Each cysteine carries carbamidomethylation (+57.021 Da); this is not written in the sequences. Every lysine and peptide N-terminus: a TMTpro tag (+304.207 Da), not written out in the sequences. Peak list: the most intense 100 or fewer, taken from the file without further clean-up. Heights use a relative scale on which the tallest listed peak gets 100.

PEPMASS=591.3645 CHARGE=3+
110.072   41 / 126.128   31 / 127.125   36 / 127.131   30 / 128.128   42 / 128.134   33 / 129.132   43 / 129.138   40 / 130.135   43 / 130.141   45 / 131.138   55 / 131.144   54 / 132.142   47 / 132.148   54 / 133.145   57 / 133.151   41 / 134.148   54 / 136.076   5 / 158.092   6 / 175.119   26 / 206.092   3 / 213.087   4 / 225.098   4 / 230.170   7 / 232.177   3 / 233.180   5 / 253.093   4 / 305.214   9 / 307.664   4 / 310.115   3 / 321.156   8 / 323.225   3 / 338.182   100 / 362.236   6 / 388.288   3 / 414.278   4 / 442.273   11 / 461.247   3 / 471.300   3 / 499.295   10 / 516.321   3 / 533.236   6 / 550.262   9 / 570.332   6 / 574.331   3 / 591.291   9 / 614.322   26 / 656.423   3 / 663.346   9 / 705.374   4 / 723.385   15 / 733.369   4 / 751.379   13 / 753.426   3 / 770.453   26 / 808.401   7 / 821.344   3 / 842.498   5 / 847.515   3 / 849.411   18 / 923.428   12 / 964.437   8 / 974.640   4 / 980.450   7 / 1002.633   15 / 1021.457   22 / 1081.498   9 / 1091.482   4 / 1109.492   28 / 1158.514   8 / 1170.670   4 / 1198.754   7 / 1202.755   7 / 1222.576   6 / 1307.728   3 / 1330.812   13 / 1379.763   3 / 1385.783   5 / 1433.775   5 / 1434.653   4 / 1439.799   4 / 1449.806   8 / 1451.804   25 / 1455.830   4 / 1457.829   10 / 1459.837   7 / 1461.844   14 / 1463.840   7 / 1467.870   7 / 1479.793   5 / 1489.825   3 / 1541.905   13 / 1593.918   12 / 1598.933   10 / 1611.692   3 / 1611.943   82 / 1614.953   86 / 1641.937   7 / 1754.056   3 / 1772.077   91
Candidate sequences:
- HQKPVLTGQR, high
Mods: only the fixed ones
Formula: C66[13C]14H136N20[15N]4O20
Monoisotopic mass: 1771.0714 Da
Mass error: +0.2 ppm
Cleavages seen: 6 of 9
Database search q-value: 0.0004
Protein's organism: Python bivittatus
Precursor neutral mass: 1771.072 Da
Explained peaks: imm. H 110.072 | reporter ion 126.128 | reporter ion 127.125 | reporter ion 127.131 | reporter ion 128.128 | reporter ion 128.134 | reporter ion 129.132 | reporter ion 129.138 | reporter ion 130.135 | reporter ion 130.141 | reporter ion 131.138 | reporter ion 131.144 | reporter ion 132.142 | reporter ion 132.148 | reporter ion 133.145 | reporter ion 133.151 | reporter ion 134.148 | y1-NH3 158.092 | y1 175.119 | tag ion 305.214 | a1 414.278 | b1 442.273 | y4 461.247 | b2 570.332 | y5 574.331 | b6++ 656.423 | y7-NH3 753.426 | y7 770.453 | a3 974.640 | b3 1002.633 | b5 1198.754 | y8 1202.755 | y9 1330.812 | p 1772.077

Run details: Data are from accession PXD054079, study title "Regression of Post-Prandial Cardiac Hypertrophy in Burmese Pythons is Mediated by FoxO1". Source species: Python bivittatus. Recorded for this sample: material: heart ventricle tissue; mixed: pooled feeding timepoints (TMT multiplex). Proteolytic enzyme: trypsin. Acquisition instrument: Q Exactive HF-X. These are deconvoluted peaks, so an ion of higher charge, the precursor included, can appear at its 1+ m/z.